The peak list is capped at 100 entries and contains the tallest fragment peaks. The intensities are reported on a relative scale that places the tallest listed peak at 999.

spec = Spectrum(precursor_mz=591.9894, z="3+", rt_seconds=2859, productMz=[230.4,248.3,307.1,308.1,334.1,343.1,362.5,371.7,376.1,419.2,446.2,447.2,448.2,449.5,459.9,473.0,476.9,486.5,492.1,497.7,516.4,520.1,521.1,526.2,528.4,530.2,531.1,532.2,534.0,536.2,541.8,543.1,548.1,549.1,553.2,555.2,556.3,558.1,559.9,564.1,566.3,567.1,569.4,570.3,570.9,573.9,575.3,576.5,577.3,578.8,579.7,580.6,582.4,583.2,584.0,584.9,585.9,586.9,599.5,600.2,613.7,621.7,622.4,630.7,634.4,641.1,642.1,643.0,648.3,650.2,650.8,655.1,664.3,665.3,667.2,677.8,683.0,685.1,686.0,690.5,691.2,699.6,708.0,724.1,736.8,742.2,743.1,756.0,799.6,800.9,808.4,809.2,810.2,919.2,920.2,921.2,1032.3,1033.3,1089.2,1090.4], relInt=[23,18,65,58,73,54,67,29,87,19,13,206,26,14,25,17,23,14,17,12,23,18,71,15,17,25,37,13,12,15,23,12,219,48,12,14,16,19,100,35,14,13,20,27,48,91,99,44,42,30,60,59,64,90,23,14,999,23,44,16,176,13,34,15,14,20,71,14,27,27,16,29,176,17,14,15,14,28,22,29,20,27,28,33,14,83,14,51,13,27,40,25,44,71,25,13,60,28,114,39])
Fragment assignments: 376.1 [y1] | 447.2 [y2] | 548.1 [y3] | 685.1 [y4] | 742.2 [y5] | 622.4 [y9²⁺] | 531.1 [b3] | 642.1 [b4] | 919.2 [b6] | 1032.3 [b7] | 1089.2 [b8] | 613.7 [b9²⁺] | 664.3 [b10²⁺] | 530.2 [y3-H2O] | 585.9 [p-H2O³⁺] | 448.2 [y2 13C] | 532.2 [b3 13C] | 549.1 [y3 13C] | 643.0 [b4 13C] | 743.1 [y5 13C] | 920.2 [b6 13C] | 1033.3 [b7 13C] | 1090.4 [b8 13C]
Candidate: (tmt)-ETAE(-h2o)NYLGHTAK(tmt) (likely); or (tmt)-ET(-h2o)AENYLGHTAK(tmt) (unlikely); or (tmt)-E(-h2o)TAENYLGHTAK(tmt) (unlikely)
Protein match: Stress-70 protein, mitochondrial (HSPA9, P38646)
Position in protein: 176-187
Precursor neutral mass: 1772.946 Da

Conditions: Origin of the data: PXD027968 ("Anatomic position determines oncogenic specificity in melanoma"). The sample was taken from Homo sapiens. Conditions of this sample: strain: WM3918; material: melanoma cells; genotype: CRKL overexpression; extract: anti-V5 immunoprecipitation; multiplexed groups: V5-tagged CRKL bait (6 replicates) and untagged CRKL control (5 replicates). Protease used: trypsin. Instrument: Orbitrap Fusion Lumos, CID. Expect fragment mass errors of up to 0.5 m/z.